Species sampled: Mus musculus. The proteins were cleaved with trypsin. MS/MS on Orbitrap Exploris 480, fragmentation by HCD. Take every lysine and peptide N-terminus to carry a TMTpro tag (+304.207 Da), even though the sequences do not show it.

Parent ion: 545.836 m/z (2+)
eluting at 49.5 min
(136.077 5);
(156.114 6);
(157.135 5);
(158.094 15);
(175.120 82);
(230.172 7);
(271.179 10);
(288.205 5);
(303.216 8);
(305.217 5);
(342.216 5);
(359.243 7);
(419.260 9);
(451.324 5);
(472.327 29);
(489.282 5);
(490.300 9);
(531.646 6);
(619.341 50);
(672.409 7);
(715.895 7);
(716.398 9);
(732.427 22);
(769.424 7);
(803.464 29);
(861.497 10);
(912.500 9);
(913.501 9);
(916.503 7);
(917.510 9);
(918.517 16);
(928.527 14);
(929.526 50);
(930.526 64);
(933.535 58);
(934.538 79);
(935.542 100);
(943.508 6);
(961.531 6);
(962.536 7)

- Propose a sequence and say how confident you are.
  NAEIALR [99%]

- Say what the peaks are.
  [(175.120, "y1"), (288.205, "y2"), (359.243, "y3"), (472.327, "y4"), (672.409, "y6"), (419.260, "b1"), (490.300, "b2"), (619.341, "b3"), (732.427, "b4"), (803.464, "b5"), (158.094, "y1-NH3"), (271.179, "y2-NH3"), (342.216, "y3-NH3"), (305.217, "whole tag")]

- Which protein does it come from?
  Nucleoporin p58/p45 (Nup58, Q8R332), residues 309 to 315; the same sequence is also encoded elsewhere (other genes: 2).

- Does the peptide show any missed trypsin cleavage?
  Zero.